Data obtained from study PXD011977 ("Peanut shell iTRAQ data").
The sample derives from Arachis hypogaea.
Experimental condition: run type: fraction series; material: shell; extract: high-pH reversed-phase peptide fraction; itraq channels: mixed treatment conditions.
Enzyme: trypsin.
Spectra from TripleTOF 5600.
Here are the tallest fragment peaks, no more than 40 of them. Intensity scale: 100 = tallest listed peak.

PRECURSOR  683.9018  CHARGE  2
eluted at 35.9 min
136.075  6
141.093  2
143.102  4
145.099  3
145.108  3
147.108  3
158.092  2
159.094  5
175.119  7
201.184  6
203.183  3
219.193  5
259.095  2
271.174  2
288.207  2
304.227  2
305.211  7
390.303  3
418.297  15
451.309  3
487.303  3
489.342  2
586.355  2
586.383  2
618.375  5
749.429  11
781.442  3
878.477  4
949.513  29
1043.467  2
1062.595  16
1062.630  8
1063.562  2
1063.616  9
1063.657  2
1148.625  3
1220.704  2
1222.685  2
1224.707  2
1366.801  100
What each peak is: 175.119 (y1 +R), 288.207 (y2 +L), 487.303 (y4 +AQ), 749.429 (y6 +YV), 878.477 (y7 +E), 949.513 (y8 +A), 418.297 (b1 +[iTRAQ8plex]-I), 489.342 (b2 +A), 618.375 (b3 +E), 781.442 (b4 +Y), 158.092 (y1-17), 271.174 (y2-17), 1062.595 (b7-17), 390.303 (a1), 1366.801 (prec), 136.075 (imm Y), 305.211 (intact tag)
First choice: [iTRAQ8plex]-IAEYVAQLR
Est. probability: 0.99
Modifications: an iTRAQ 8-plex tag on the N-terminus
Formula: C55[13C]7H103N16[15N]O17
Mass error: -2.4 ppm
Bond coverage: 7 of 8
Source protein: Ferritin (Ahy_B07g088053, A0A444YDN1)
Position in protein: 232-240
Order not fixed by the main ion series: A6-Q7